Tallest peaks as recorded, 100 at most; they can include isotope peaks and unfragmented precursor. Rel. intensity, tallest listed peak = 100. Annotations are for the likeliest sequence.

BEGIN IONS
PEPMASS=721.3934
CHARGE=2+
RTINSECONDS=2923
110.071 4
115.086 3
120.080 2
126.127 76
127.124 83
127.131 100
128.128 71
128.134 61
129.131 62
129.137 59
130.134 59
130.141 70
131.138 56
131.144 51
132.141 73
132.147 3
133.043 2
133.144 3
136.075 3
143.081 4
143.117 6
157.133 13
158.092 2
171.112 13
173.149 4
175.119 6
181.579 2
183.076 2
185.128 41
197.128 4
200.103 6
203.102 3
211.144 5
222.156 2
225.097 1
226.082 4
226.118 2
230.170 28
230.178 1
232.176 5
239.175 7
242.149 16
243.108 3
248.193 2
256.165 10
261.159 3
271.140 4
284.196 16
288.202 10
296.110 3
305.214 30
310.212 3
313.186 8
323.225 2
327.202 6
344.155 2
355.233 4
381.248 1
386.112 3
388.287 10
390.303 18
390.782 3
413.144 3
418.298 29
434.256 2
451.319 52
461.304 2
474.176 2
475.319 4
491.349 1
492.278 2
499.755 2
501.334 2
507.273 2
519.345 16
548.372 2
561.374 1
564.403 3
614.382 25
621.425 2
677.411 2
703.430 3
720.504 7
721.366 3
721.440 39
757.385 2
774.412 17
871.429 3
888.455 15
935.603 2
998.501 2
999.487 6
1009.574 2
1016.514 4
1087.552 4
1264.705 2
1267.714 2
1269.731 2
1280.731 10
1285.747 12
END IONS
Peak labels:
y1 +K[TMTpro]	451.319
y2 +Y	614.382
y3 +C[Carbamidomethyl]	774.412
y4 +N	888.455
y5 +Q	1016.514
y6 +A	1087.552
b2 +IA	185.128
b3 +V	284.196
b4 +A	355.233
y3-NH3	757.385
y4-NH3	871.429
y5-NH3	999.487
a2	157.133
internal AVA	242.149
internal AAQ	271.140
internal AVAA	313.186
internal AQNC[Carbamidomethyl]	474.176
imm C(cam)	133.043
imm Y	136.075
intact tag	305.214
tag reporter	126.127
tag reporter	127.124
tag reporter	127.131
tag reporter	128.128
tag reporter	128.134
tag reporter	129.131
tag reporter	129.137
tag reporter	130.134
tag reporter	130.141
tag reporter	131.138
tag reporter	131.144
tag reporter	132.141
tag reporter	132.147
tag reporter	133.144
Proposed sequence: IAVAAQNC[Carbamidomethyl]YK[TMTpro] - very high, 99%
PTMs: carbamidomethylation on C8 and a TMTpro tag on K10; Monoisotopic mass: 1440.7720 Da; Precursor mass error: +0.2 ppm; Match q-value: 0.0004; Taxon: Mus musculus; Observed mass: 1440.772 Da

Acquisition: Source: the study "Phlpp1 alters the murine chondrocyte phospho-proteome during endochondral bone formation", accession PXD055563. Organism: Mus musculus. Sample conditions: material: chondrocytes; extract: total protein (unenriched); fraction: 02. Protease for the digest: trypsin. Acquisition was done on Orbitrap Fusion Lumos.